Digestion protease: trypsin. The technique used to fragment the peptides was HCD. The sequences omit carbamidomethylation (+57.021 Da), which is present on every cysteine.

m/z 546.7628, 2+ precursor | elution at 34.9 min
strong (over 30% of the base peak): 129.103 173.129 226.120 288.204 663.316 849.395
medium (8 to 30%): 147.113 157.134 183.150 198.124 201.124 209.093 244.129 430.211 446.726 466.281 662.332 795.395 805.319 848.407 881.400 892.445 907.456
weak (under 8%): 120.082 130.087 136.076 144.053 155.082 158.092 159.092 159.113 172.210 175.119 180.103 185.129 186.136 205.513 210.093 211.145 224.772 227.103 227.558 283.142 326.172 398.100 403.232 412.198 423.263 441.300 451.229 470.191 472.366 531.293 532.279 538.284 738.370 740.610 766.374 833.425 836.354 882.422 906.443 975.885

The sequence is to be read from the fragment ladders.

The precursor's neutral mass is 1091.511 Da, given m/z 546.7628 and charge 2+.

The y series goes from the C-terminus, and its starting value is water plus a proton (19.018):
y1 175.119: +156.101 = R
y2 288.204: +113.085 = L/I
y3 403.232: +115.028 = a mass that would fit D
y4 532.279: +129.047 = E
y5 663.316: +131.037 = M
y6 849.395: +186.079 = W
Gap between the last y ion and the whole peptide (MH+): 243.12 = a gap consistent with D + K, or R + S

b ladder from the N-terminus, baseline proton = 1.007:
b2 244.129: +243.122 = a gap consistent with D + K, or R + S
b3 430.211: +186.082 = W
b 805.319: +375.108 = an open gap
Difference between MH+ less water and the last b ion: 269.19 = a gap consistent with L/I + R

Combined: {243.122}WME{115.028}LR. These steps give only the mass of each gap. Each L may be isoleucine.

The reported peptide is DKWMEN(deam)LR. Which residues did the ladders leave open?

243.122 = DK (calculated 243.122)
115.028 = N(deam) (calculated 115.027)
The whole peptide comes to 1091.507 Da, against 1091.511 measured.

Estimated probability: 99%
Annotation: {"y1": 175.119, "y2": 288.204, "y3": 403.232, "y4": 532.279, "y5": 663.316, "y6": 849.395, "b2": 244.129, "b3": 430.211, "b6": 805.319, "y1-NH3": 158.092, "b2-H2O": 226.120, "b2-NH3": 227.103, "b3-H2O": 412.198, "imm(W)": 159.092}